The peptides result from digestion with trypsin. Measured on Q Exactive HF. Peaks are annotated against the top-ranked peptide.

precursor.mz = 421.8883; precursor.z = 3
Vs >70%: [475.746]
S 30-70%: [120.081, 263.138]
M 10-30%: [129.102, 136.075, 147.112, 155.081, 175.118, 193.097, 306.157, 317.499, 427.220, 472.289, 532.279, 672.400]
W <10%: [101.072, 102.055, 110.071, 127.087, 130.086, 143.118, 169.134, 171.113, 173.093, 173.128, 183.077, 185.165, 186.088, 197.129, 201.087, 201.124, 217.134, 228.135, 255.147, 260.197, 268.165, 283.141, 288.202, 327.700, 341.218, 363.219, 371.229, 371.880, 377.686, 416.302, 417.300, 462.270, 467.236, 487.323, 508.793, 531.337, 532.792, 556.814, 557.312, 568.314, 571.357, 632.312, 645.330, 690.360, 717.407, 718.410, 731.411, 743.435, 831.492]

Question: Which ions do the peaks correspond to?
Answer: 102.055 a1; 136.075 imm. Y; 173.093 a2; 175.118 y1; 183.077 b2-H2O; 201.087 b2; 306.157 y2; 317.499 y7(3+); 377.686 y5(2+); 427.220 y6(2+); 467.236 y7-NH3(2+); 475.746 y7(2+); 645.330 PVRYE internal

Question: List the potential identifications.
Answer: EAIPVRYEMR
Assignment confidence: secure